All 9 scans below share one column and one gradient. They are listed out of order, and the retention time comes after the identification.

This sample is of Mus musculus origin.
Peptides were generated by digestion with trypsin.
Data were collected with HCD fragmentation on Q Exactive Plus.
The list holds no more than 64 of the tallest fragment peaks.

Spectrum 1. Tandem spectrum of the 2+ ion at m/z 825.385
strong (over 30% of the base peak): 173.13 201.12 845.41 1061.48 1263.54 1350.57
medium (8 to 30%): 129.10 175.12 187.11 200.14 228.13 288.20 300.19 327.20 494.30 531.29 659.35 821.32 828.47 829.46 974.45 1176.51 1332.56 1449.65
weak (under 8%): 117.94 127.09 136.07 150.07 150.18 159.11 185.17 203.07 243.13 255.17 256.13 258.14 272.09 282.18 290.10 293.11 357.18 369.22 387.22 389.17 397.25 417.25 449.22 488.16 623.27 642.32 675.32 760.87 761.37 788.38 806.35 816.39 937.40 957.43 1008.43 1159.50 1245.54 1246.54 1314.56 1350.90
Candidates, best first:
- SLVSSDSEGEQNELR, 99%
Annotated peaks:
ion	m/z
int(VS-CO)	159.11
a2	173.13
y1	175.12
int(VS)	187.11
b2	201.12
int(SD)	203.07
int(EL)	243.13
int(SSD-H2O)	272.09
b3-H2O	282.18
y2	288.20
int(SSD)	290.10
b3	300.19
int(NEL)	357.18
b4-H2O	369.22
b4	387.22
int(VSSD)	389.17
y3	417.25
y4	531.29
y11-H2O^2	623.27
y5-NH3	642.32
y5	659.35
y6	788.38
y7	845.41
y8-NH3	957.43
y8	974.45
y9	1061.48
y10	1176.51
y11-H2O	1245.54
y11-H2O+i	1246.54
y11	1263.54
y12-H2O	1332.56
y12	1350.57
y13	1449.65
Recorded at 57.6 min

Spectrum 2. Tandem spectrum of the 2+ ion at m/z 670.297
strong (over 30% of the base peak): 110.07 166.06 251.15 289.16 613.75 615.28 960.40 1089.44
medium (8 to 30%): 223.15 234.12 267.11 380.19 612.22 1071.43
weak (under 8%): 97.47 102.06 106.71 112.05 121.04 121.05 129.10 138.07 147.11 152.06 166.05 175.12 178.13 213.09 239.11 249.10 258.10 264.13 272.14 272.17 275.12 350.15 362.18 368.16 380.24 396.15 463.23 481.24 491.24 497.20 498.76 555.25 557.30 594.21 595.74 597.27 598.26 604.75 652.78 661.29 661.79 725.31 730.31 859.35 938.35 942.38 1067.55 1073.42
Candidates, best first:
- IHETEDPNDNR, 99%
Annotated peaks:
ion	m/z
immonium E	102.06
immonium H	110.07
y1	175.12
int(DP)	213.09
a2	223.15
int(HE-CO)	239.11
int(HE-H2O)	249.10
b2	251.15
int(HE)	267.11
y2-NH3	272.14
y2	289.16
int(HET-H2O)	350.15
b3-H2O	362.18
int(HET)	368.16
b3	380.19
b4-H2O	463.23
b4	481.24
int(HETE)	497.20
y5-H2O	597.27
y5-NH3	598.26
y10-H2O^2	604.75
y10^2	613.75
y5	615.28
p-H2O^2	661.29
p-NH3^2	661.79
b6	725.31
y6	730.31
y7	859.35
y8-H2O	942.38
y8	960.40
y9-H2O	1071.43
y9	1089.44
Recorded at 23.7 min

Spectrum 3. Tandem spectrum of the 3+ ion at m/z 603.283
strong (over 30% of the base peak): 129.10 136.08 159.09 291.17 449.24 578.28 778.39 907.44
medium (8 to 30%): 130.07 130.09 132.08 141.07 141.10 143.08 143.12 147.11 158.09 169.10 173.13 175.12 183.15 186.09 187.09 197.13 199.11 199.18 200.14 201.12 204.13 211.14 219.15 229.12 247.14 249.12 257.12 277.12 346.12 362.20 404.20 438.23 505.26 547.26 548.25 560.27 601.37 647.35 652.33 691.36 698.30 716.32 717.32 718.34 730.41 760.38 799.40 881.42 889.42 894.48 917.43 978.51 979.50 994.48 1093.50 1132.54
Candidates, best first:
- NAATEDLWESLESASGK, 99%
Annotated peaks:
ion	m/z
y1-H2O	129.10
y1-NH3	130.09
int(AA)	143.08
y1	147.11
a2	158.09
immonium W	159.09
int(SL-CO)	173.13
b2	186.09
int(SL)	201.12
y2	204.13
int(DL)	229.12
b3	257.12
y3	291.17
int(TED)	346.12
y4	362.20
y5	449.24
y10^2	547.26
y6-H2O	560.27
y6	578.28
y7	691.36
b7-NH3	698.30
y13-NH3^2	717.32
y8-H2O	760.38
y8	778.39
y9-H2O	889.42
y9	907.44
Recorded at 133.4 min

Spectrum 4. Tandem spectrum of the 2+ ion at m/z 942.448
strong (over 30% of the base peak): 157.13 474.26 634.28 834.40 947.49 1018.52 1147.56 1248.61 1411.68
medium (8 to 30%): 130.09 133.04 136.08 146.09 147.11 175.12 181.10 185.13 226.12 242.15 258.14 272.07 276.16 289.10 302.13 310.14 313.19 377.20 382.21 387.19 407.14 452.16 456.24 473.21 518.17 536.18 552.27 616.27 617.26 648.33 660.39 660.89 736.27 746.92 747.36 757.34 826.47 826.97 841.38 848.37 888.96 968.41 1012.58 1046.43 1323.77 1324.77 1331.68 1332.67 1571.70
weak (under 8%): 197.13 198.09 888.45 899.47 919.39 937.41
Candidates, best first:
- AIQC(+57.02)YTEAISLC(+57.02)PTEK, 99%
Annotated peaks:
ion	m/z
y1-NH3	130.09
immonium C(cam)	133.04
immonium Y	136.08
y1	147.11
a2	157.13
b2	185.13
int(IQ)	242.15
y2-H2O	258.14
y2	276.16
int(QC(+57.02))	289.10
int(TEA)	302.13
b3	313.19
y3	377.20
int(QC(+57.02)Y)	452.16
y4-H2O	456.24
b4	473.21
y4	474.26
y5-H2O	616.27
y5-NH3	617.26
y5	634.28
y7	834.40
y14-H2O^2	841.38
b7-H2O	848.37
b8-H2O	919.39
b8	937.41
y8	947.49
y9	1018.52
y10	1147.56
y11	1248.61
y12	1411.68
y13	1571.70
Recorded at 100.2 min

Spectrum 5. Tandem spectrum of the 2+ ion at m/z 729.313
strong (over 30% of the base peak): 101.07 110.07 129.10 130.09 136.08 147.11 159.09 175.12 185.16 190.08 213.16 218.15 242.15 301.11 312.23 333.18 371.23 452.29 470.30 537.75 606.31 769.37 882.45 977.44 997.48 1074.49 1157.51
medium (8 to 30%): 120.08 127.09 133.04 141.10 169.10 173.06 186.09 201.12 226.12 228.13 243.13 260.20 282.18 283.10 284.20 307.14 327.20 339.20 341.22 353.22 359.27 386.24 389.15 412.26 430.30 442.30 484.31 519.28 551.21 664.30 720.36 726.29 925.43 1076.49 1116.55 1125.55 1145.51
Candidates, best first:
- N(+0.98)GQC(+57.02)DLYSSVDAK, 98%
Annotated peaks:
ion	m/z
immonium Q	101.07
y1-H2O	129.10
y1-NH3	130.09
immonium C(cam)	133.04
immonium Y	136.08
y1	147.11
b2	173.06
y2-NH3	201.12
y2	218.15
b3-H2O	283.10
b3	301.11
y3	333.18
int(C(+57.02)DL)	389.15
y5	519.28
y6	606.31
y7	769.37
y8	882.45
y9	997.48
y10	1157.51
Recorded at 65.8 min

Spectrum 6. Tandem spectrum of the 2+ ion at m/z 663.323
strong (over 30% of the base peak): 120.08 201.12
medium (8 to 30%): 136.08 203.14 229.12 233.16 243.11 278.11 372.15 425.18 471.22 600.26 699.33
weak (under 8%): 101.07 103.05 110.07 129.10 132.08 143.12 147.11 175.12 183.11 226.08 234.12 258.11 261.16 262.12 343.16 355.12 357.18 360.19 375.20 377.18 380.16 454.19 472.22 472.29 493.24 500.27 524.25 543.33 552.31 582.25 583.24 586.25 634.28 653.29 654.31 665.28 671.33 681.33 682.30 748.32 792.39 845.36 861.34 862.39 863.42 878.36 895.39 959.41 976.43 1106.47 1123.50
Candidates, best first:
- DINQEVYNFLA, 99%
Annotated peaks:
ion	m/z
immonium Q	101.07
immonium F	120.08
immonium Y	136.08
a2	201.12
y2	203.14
b2	229.12
int(FL-CO)	233.16
int(NF-CO)	234.12
int(NQ)	243.11
int(QE)	258.11
int(FL)	261.16
int(NF)	262.12
int(YN)	278.11
b3	343.16
int(QEV)	357.18
int(NQE)	372.15
int(NFL)	375.20
int(VYN)	377.18
int(YNF)	425.18
b4-NH3	454.19
b4	471.22
int(VYNF)	524.25
b5-H2O	582.25
b5-NH3	583.24
b5	600.26
a6	671.33
b6-NH3	682.30
b6	699.33
b7-NH3	845.36
b7	862.39
b8-NH3	959.41
b8	976.43
b9-NH3	1106.47
b9	1123.50
Recorded at 153.1 min

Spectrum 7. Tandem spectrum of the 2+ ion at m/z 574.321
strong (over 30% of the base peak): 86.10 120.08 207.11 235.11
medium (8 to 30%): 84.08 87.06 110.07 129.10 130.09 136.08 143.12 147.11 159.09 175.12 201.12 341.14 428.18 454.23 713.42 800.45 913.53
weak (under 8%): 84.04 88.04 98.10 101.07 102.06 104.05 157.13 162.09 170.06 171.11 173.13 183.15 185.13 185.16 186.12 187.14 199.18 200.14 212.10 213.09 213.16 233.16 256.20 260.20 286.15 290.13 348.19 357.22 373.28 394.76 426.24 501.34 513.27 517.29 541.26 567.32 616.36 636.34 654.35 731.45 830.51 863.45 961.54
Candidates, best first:
- SFLSPN(+0.98)QILK, 95%
Annotated peaks:
ion	m/z
immonium Q-NH3	84.04
immonium K-NH3	84.08
immonium L/I	86.10
immonium Q	101.07
immonium F	120.08
y1-H2O	129.10
y1-NH3	130.09
y1	147.11
int(LS-CO)	173.13
int(LS)	201.12
a2	207.11
int(PN(+0.98))	213.09
b2	235.11
y2	260.20
int(PN(+0.98)Q)	341.14
b3	348.19
y6^2	357.22
y3	373.28
int(SPN(+0.98)Q)	428.18
int(PN(+0.98)QI)	454.23
y4	501.34
y5	616.36
y6	713.42
y7	800.45
y8	913.53
Recorded at 115.4 min

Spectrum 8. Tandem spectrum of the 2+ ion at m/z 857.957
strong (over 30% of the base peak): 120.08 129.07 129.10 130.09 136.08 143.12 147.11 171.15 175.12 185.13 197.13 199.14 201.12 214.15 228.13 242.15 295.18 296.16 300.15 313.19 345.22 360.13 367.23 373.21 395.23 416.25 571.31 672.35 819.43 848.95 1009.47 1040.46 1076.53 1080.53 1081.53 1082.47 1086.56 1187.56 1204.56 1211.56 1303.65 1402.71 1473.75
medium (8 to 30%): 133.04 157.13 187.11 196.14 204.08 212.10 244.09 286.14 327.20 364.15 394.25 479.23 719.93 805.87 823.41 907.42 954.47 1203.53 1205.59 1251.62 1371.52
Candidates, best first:
- QIAVVQEQFTPTPEK, 99%
Annotated peaks:
ion	m/z
immonium F	120.08
y1-H2O	129.10
y1-NH3	130.09
y1	147.11
int(IA-CO)	157.13
int(VV-CO)	171.15
int(IA)	185.13
int(VV)	199.14
a2	214.15
int(VQ)	228.13
b2	242.15
b3-H2O	295.18
b3-NH3	296.16
int(TPT)	300.15
b3	313.19
int(VVQ)	327.20
y3	373.21
b4-H2O	394.25
b4-NH3	395.23
y5	571.31
y6	672.35
y7	819.43
p-H2O^2	848.95
y9	1076.53
y10-NH3	1187.56
y10	1204.56
y11	1303.65
y12	1402.71
y13	1473.75
Recorded at 86.6 min

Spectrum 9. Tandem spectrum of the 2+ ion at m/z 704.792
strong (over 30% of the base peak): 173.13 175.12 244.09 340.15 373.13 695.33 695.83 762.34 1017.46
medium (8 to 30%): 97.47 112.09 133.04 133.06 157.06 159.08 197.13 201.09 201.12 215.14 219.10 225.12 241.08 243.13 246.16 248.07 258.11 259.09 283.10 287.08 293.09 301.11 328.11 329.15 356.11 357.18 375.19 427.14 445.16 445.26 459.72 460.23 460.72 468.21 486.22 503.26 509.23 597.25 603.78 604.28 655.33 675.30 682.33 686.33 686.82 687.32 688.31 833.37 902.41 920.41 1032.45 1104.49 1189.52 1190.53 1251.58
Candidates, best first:
- GSC(+57.02)SPSASGDAGEAR, 99%
Annotated peaks:
ion	m/z
immonium R-NH3	112.09
immonium C(cam)	133.04
y1	175.12
int(GDA)	244.09
y2	246.16
int(AGE)	258.11
b3-H2O	287.08
int(GDAG)	301.11
int(AGEA)	329.15
int(DAGE)	373.13
y5	503.26
y11^2	509.23
y7	675.30
y8	762.34
y9	833.37
y10	920.41
y11	1017.46
y12	1104.49
Recorded at 25.8 min